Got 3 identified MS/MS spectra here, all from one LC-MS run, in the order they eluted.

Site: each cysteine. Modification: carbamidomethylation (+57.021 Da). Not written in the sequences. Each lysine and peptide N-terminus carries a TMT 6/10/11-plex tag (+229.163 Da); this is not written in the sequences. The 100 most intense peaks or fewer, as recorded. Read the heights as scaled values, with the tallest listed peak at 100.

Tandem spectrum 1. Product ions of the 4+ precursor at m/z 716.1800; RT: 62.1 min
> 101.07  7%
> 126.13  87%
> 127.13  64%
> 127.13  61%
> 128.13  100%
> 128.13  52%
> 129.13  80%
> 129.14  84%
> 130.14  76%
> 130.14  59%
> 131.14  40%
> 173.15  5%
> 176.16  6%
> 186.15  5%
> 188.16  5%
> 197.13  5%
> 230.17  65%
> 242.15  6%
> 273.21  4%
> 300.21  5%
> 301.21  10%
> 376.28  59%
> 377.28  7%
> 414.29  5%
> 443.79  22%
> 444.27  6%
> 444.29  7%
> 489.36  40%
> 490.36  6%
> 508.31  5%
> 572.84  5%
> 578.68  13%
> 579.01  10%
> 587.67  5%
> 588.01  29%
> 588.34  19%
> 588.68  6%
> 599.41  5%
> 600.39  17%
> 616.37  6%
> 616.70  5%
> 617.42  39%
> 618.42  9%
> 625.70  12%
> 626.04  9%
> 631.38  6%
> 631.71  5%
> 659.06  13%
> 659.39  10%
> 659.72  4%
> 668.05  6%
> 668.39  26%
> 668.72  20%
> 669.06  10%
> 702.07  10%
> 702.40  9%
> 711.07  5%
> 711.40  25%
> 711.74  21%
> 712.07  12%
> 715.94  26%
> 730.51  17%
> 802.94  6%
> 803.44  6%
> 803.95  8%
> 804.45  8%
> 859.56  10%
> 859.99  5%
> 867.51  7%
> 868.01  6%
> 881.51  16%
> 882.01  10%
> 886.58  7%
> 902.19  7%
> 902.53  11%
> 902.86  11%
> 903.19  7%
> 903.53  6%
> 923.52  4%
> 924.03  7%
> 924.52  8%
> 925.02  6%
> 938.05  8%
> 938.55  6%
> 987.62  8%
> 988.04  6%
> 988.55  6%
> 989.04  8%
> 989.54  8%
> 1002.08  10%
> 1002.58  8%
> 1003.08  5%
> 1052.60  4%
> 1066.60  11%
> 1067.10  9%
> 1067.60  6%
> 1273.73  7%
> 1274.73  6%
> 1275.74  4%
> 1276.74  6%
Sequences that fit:
  ALKDEEKMELQEIQLK (prob. 0.99)
Molecular formula: C116[13C]16H225N25[15N]4O37S
Precursor error: +5.4 ppm
Assigned peaks: immonium Q 101.07 | reporter ion 126.13 | reporter ion 127.13 | reporter ion 127.13 | reporter ion 128.13 | reporter ion 128.13 | reporter ion 129.13 | reporter ion 129.14 | reporter ion 130.14 | reporter ion 130.14 | reporter ion 131.14 | whole tag 230.17 | int LQ 242.15 | a1 273.21 | b1 301.21 | y1 376.28 | y1 iso1 377.28 | b2 414.29 | b4(2+) 443.79 | b4(2+) iso1 444.29 | y2 489.36 | y2 iso1 490.36 | b5(2+) 508.31 | b6(2+) 572.84 | b9(3+) 588.01 | b9(3+) iso1 588.34 | b9(3+) iso2 588.68 | y3-18 599.41 | y3-17 600.39 | y11(3+) 616.37 | y11(3+) iso1 616.70 | y3 617.42 | y3 iso1 618.42 | b10(3+) 625.70 | b10(3+) iso1 626.04 | b11(3+) 668.39 | b11(3+) iso1 668.72 | b11(3+) iso2 669.06 | b12(3+) 711.40 | b12(3+) iso1 711.74 | b12(3+) iso2 712.07 | y4 730.51 | b9(2+) 881.51 | b9(2+) iso1 882.01 | b4 886.58 | b10(2+) 938.05 | b10(2+) iso1 938.55 | b11(2+) 1002.08 | b11(2+) iso1 1002.58 | b11(2+) iso2 1003.08 | b12(2+) 1066.60 | b12(2+) iso1 1067.10 | b12(2+) iso2 1067.60

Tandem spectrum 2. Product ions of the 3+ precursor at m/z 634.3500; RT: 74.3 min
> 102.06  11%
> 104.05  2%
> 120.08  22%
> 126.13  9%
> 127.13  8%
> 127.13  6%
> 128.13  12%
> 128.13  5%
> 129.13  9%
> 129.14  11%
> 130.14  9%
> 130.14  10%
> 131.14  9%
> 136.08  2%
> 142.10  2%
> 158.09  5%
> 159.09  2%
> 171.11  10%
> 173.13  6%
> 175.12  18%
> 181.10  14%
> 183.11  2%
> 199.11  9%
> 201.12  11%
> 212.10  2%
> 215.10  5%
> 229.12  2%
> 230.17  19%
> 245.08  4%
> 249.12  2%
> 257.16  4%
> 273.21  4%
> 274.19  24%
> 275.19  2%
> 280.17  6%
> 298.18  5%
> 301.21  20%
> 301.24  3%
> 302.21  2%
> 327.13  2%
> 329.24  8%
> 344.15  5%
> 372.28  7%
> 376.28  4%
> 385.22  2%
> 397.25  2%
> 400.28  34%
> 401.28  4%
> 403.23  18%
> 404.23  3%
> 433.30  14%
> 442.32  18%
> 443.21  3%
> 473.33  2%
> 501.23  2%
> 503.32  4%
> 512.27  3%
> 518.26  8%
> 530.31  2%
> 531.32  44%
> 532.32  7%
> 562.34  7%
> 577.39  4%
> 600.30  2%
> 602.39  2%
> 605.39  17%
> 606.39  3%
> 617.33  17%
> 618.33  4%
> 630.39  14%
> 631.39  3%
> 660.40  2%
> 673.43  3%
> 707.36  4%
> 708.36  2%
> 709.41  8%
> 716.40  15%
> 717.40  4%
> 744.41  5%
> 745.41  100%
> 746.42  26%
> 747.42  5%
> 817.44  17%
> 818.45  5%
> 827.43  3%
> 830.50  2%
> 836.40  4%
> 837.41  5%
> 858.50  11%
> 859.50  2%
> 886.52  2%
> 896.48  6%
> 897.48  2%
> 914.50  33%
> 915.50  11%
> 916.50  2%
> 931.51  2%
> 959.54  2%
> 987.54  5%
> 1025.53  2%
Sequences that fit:
  AVMVDLEPTVVDEVR (prob. 0.99)
Molecular formula: C80[13C]4H142N19[15N]O27S
Precursor error: +5.4 ppm
Assigned peaks: immonium E 102.06 | immonium M 104.05 | reporter ion 126.13 | reporter ion 127.13 | reporter ion 127.13 | reporter ion 128.13 | reporter ion 128.13 | reporter ion 129.13 | reporter ion 129.14 | reporter ion 130.14 | reporter ion 130.14 | reporter ion 131.14 | y1-17 158.09 | int PT-28 171.11 | int TV-28 173.13 | y1 175.12 | int PT-18 181.10 | int TV-18 183.11 | int PT 199.11 | int TV 201.12 | int VD 215.10 | int DL 229.12 | whole tag 230.17 | int DE 245.08 | y2-17 257.16 | a1 273.21 | y2 274.19 | y2 iso1 275.19 | int PTV-18 280.17 | int PTV 298.18 | b1 301.21 | b1 iso1 302.21 | int VDE 344.15 | a2 372.28 | y3-18 385.22 | int PTVV 397.25 | b2 400.28 | b2 iso1 401.28 | y3 403.23 | y3 iso1 404.23 | int VVDE 443.21 | y4-17 501.23 | a3 503.32 | int PTVVD 512.27 | y4 518.26 | b3 531.32 | b3 iso1 532.32 | y5-17 600.30 | a4 602.39 | y5 617.33 | y5 iso1 618.33 | b4 630.39 | b4 iso1 631.39 | y6 716.40 | y6 iso1 717.40 | b5 745.41 | b5 iso1 746.42 | b5 iso2 747.42 | y7 817.44 | y7 iso1 818.45 | a6 830.50 | b6 858.50 | b6 iso1 859.50 | y8-18 896.48 | y8-18 iso1 897.48 | y8 914.50 | y8 iso1 915.50 | y8 iso2 916.50 | a7 959.54 | b7 987.54 | y9-18 1025.53

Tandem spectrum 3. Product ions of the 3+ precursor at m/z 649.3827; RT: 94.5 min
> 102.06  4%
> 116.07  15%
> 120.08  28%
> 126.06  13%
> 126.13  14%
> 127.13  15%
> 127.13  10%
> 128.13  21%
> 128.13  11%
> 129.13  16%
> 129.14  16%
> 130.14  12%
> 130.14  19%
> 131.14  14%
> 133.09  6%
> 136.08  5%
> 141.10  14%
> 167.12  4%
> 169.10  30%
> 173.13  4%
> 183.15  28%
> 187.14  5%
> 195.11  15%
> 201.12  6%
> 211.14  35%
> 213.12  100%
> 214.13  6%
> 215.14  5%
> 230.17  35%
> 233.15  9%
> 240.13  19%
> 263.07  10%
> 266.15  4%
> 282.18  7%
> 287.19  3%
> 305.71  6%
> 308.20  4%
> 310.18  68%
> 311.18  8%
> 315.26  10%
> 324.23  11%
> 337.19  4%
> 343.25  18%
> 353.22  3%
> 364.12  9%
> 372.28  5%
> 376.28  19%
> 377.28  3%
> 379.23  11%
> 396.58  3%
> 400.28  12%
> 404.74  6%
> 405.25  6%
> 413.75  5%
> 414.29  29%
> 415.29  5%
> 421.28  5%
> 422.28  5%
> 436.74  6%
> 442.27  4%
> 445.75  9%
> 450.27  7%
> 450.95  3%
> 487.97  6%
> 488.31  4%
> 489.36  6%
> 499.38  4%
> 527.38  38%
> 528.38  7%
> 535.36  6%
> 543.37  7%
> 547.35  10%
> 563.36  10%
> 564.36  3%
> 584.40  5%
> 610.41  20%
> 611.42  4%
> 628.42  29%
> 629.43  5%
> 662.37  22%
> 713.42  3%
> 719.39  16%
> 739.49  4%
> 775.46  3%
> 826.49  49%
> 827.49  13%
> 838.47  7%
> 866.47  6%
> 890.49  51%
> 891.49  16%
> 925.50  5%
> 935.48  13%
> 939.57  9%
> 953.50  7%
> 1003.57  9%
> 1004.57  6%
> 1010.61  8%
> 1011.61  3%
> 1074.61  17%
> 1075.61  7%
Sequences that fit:
  IALTM[Oxidation]DLAPLLPAAPPP (prob. 0.99)
Molecular formula: C88[13C]4H153N18[15N]O24S
Precursor error: +5.2 ppm
Assigned peaks: y1 116.07 | reporter ion 126.13 | reporter ion 127.13 | reporter ion 127.13 | reporter ion 128.13 | reporter ion 128.13 | reporter ion 129.13 | reporter ion 129.14 | reporter ion 130.14 | reporter ion 130.14 | reporter ion 131.14 | y2-18 195.11 | y2 213.12 | y2 iso1 214.13 | whole tag 230.17 | int PAA 240.13 | int APP 266.15 | int LAP 282.18 | y3 310.18 | y3 iso1 311.18 | a1 315.26 | int PLL 324.23 | int PAAP 337.19 | b1 343.25 | int LPAA 353.22 | int TM[Oxidation]D 364.12 | b2 414.29 | b2 iso1 415.29 | int PLLP 421.28 | a3 499.38 | b3 527.38 | b3 iso1 528.38 | int PLLPAA 563.36 | int PLLPAA iso1 564.36 | b4-18 610.41 | b4-18 iso1 611.42 | b4 628.42 | b4 iso1 629.43 | b5 775.46 | b6-64 826.49 | b6-64 iso1 827.49 | b6 890.49 | b6 iso1 891.49 | b7-64 939.57 | b7 1003.57 | b7 iso1 1004.57 | b8-64 1010.61 | b8-64 iso1 1011.61 | b8 1074.61 | b8 iso1 1075.61

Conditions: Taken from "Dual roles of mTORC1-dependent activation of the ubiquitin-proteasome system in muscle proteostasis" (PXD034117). Species of origin: Mus musculus. Recorded for this sample: material: skeletal muscle. Enzyme used for proteolysis: trypsin. These spectra were measured on Q Exactive HF.